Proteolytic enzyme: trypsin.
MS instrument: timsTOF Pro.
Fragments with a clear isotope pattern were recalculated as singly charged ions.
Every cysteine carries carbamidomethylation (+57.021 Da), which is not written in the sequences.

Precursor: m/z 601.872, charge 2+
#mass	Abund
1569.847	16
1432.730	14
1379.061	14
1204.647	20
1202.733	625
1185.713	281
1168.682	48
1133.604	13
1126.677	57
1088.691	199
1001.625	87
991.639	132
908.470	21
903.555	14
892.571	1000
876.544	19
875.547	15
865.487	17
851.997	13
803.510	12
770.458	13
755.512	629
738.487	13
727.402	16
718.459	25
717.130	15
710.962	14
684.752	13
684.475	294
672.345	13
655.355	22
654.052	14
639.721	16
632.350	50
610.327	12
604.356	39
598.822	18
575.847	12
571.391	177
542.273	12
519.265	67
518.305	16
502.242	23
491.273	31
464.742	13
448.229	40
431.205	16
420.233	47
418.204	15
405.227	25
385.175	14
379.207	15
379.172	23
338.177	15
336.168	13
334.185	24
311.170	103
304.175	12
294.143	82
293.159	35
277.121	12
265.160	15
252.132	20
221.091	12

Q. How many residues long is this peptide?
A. The peptide is 11 residues long.

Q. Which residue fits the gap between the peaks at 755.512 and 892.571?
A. The spacing comes out at 137.059. That corresponds to histidine (H), residue mass 137.059.

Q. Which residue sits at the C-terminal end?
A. Arginine, written R.

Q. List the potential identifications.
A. NPVHAIGLLIR 99%

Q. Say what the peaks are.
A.
b3-H2O 293.159
b3-NH3 294.143
b3 311.170
internal PVH 334.185
internal HAIG 379.207
a4 420.233
b4-NH3 431.205
b4 448.229
a5 491.273
b5-NH3 502.242
internal PVHAI 518.305
b5 519.265
y5 571.391
a6 604.356
b6 632.350
b7-NH3 672.345
y6 684.475
y7-NH3 738.487
y7 755.512
y8-NH3 875.547
y8 892.571
y9 991.639
y10 1088.691
p 1202.733

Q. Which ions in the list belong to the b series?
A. b3, b4, b5 and b6.

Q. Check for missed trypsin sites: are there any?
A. No missed cleavages.

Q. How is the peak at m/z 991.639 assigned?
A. The ion y9 accounts for m/z 991.639: the last 9 residues (VHAIGLLIR), charge 1+.

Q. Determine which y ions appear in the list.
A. y5, y6, y7, y8, y9 and y10.